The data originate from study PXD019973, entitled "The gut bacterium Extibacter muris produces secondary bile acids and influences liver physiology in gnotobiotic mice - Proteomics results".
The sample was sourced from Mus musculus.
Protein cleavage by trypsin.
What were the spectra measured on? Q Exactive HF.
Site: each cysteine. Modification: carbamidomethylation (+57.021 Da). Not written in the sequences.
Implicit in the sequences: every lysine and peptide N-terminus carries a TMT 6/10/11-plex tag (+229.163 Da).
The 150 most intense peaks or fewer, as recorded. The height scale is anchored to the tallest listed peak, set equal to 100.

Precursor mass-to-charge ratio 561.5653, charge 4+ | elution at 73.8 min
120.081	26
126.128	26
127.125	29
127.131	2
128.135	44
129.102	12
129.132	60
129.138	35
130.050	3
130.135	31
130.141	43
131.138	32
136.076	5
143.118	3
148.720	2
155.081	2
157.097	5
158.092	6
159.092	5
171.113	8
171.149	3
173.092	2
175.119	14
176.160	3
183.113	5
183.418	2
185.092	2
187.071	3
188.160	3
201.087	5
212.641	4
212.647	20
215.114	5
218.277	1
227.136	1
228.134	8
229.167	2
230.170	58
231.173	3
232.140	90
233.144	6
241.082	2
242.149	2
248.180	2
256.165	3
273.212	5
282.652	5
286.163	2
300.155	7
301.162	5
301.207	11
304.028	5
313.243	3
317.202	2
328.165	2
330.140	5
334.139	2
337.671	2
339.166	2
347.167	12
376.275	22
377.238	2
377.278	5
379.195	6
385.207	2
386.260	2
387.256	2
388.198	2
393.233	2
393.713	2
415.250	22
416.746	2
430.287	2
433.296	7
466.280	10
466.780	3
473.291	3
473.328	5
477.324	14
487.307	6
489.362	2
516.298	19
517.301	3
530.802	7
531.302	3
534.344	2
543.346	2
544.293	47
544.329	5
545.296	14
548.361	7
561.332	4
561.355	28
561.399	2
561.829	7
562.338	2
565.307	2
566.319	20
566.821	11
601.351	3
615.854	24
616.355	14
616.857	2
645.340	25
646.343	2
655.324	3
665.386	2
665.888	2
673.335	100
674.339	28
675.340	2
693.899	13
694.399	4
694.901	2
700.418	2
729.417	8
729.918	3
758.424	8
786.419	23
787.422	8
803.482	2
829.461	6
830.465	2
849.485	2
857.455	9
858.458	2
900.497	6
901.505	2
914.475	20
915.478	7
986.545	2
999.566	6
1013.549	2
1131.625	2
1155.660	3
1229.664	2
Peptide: ANEELAGVVAEVQKN(deam)GR [confident, 99%]
Molecular formula: C90[13C]8H165N25[15N]2O32
Theoretical neutral mass: 2242.2323 Da
Precursor mass error: -0.1 ppm
Intensity explained: 79%
Backbone bonds with an ion: 15 of 16
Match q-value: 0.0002
Protein's organism: Mus musculus
Precursor neutral mass: 2242.232 Da
Order not shown by the fragments: Q13-K14
Peak identities: y1 at 175.119; y2 at 232.140; y3 at 347.167; y5++ at 416.746; y6++ at 466.280; y7++ at 530.802; y8 at 1131.625; y8++ at 566.319; y9++ at 615.854; y10++ at 665.386; y11++ at 693.899; y12++ at 729.417; b1 at 301.207; b2 at 415.250; b3 at 544.293; b4 at 673.335; b5 at 786.419; b6 at 857.455; b7 at 914.475; b8 at 1013.549; y1-NH3 at 158.092; y2-NH3 at 215.114; y3-NH3 at 330.140; b4-H2O at 655.324; a1 at 273.212; a2 at 387.256; a3 at 516.298; a4 at 645.340; a5 at 758.424; a6 at 829.461; GV-CO internal at 129.102; VA-CO internal at 143.118; GV internal at 157.097; VA internal at 171.113; AE-CO internal at 173.092; AE internal at 201.087; VQ internal at 228.134; LAG internal at 242.149; GVV internal at 256.165; VAE internal at 300.155; KN(deam) internal at 473.291; QKN(deam) internal at 601.351; VQKN(deam) internal at 700.418; whole tag at 230.170; reporter at 126.128; reporter at 127.125; reporter at 127.131; reporter at 128.135; reporter at 129.132; reporter at 129.138; reporter at 130.135; reporter at 130.141; reporter at 131.138; whole tag isotope at 231.173; y2 isotope at 233.144; y6++ isotope at 466.780; a3 isotope at 517.301; y7++ isotope at 531.302; b3 isotope at 545.296; y8++ isotope at 566.821; y9++ isotope at 616.355; y9++ 2nd isotope at 616.857; a4 isotope at 646.343; y10++ isotope at 665.888; b4 isotope at 674.339; b4 2nd isotope at 675.340; y11++ isotope at 694.399; y11++ 2nd isotope at 694.901; y12++ isotope at 729.918; b5 isotope at 787.422; a6 isotope at 830.465; b6 isotope at 858.458; b7 isotope at 915.478